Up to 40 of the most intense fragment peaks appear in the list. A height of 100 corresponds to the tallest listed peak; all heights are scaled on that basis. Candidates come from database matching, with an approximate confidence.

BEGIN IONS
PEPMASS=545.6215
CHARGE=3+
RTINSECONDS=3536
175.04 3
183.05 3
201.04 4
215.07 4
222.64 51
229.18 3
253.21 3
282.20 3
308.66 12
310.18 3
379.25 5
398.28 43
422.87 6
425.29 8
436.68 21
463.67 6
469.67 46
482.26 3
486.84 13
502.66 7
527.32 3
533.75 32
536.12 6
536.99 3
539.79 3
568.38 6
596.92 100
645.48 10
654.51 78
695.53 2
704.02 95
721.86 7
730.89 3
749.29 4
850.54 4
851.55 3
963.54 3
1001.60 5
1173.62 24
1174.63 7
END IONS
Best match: EVVDGYKVEGDLRR
How sure: firm
Mods: none | Chemical formula: C70H115N21O24 | Calculated monoisotopic mass: 1633.8424 Da | Bonds covered: 9 of 13 | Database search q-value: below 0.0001 | Taxon: Staphylococcus aureus
Labelled peaks: 175.04 -> y1+ | 201.04 -> a2+ | 222.64 -> y3++ | 229.18 -> b2+ | 308.66 -> y5++ | 310.18 -> b3-H2O+ | 398.28 -> y10+++ | 422.87 -> y7++ | 425.29 -> b4-H2O+ | 436.68 -> b8-H2O++ or y11+++ | 469.67 -> y12+++ | 482.26 -> b5-H2O+ | 486.84 -> y8++ | 539.79 -> parent-H2O+++ | 568.38 -> y9++ | 596.92 -> y10++ | 645.48 -> y11-H2O++ or b6-H2O+ | 654.51 -> y11++ | 704.02 -> y12++ | 721.86 -> b13-H2O++ | 730.89 -> b13++ | 1173.62 -> b11-H2O+ | 1174.63 -> b11-H2O+ isotope

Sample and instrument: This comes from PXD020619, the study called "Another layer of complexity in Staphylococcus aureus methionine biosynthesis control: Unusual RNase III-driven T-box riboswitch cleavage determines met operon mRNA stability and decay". Taxon: Staphylococcus aureus subsp. aureus str. Newman. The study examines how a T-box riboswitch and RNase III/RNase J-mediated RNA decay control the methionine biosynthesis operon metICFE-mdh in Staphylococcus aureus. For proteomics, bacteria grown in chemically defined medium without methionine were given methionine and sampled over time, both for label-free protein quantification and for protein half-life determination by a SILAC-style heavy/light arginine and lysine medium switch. The digest was prepared with trypsin. The experiment used CID for fragmentation. The fragment scans are low resolution (about ±0.5 m/z).